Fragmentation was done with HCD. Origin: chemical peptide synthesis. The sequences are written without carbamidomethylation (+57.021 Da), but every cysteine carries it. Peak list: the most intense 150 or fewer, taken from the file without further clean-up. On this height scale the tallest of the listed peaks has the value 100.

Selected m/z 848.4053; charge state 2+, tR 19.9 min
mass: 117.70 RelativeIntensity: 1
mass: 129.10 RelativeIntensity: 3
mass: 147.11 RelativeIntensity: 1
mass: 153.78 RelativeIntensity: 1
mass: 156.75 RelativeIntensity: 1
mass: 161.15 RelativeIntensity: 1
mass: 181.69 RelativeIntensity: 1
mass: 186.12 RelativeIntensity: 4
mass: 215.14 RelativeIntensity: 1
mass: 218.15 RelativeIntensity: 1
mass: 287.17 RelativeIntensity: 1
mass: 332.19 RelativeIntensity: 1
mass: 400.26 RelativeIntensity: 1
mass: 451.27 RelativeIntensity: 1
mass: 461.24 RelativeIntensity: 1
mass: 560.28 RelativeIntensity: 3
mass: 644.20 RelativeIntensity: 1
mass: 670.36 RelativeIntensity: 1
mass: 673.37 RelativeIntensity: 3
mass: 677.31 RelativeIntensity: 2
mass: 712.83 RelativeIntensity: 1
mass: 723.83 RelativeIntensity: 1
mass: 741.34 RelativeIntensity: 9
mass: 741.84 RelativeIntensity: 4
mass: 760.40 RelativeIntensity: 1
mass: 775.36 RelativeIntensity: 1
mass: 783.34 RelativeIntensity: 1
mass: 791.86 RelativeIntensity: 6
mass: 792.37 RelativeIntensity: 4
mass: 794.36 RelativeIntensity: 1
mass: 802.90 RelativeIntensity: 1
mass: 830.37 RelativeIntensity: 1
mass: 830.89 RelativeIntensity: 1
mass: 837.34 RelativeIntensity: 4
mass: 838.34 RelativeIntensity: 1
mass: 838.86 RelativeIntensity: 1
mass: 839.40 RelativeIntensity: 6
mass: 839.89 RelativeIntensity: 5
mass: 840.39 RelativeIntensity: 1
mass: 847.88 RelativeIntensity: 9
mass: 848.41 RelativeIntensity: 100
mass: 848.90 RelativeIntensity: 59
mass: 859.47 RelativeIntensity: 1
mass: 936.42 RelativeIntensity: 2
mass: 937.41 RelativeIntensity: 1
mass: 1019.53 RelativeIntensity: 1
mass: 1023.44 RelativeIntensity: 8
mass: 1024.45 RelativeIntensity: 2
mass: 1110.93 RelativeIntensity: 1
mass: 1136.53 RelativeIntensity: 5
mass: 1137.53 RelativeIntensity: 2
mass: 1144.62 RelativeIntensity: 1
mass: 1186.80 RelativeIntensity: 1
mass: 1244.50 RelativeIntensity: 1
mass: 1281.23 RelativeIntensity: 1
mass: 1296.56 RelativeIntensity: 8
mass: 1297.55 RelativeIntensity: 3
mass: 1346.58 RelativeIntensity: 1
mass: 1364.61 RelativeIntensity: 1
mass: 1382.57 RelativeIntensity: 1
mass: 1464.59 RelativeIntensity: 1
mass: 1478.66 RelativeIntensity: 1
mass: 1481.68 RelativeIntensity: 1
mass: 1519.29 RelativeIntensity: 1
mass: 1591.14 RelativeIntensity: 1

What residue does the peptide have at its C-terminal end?
Lysine (K)

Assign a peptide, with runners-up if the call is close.
ITGKCLSVCSEENAK
Confidence: 0.99

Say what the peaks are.
parent++ (848.41), parent++ M+1 (848.90), y13++ (741.34), y11+ (1296.56), y9+ (1023.44), y14++ (791.86), parent-H2O++ (839.40), parent-H2O++ M+1 (839.89), y10+ (1136.53), y7+ (837.34), y14++ M+1 (792.37), int GK (186.12), y13++ M+1 (741.84), b6+ (673.37), b5+ (560.28), y1-H2O+ (129.10), y8+ (936.42), y9+ M+1 (1024.45), y6+ (677.31), y10+ M+1 (1137.53), int TGK (287.17), y13+ (1481.68), b8+ (859.47), y12++ (712.83), b4+ (400.26), y3+ (332.19), parent-H2O++ M+2 (840.39), y7+ M+1 (838.34), b2+ (215.14), b14++ (775.36), y2+ (218.15), b7+ (760.40), y4+ (461.24), b12+ (1364.61), y14-NH3++ (783.34), b12-H2O+ (1346.58), y1+ (147.11), b13+ (1478.66)

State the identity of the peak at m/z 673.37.
The peak at m/z 673.37 is the ion b6+, which here means the first 6 residues (ITGKCL), charge 1+.

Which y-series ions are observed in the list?
y1, y2, y3, y4, y6, y7, y8, y9, y10, y11, y12, y13 and y14.

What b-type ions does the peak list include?
b2, b4, b5, b6, b7, b8, b12, b13 and b14.

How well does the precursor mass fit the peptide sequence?
The error is -0.4 ppm relative to the theoretical m/z of 848.4057.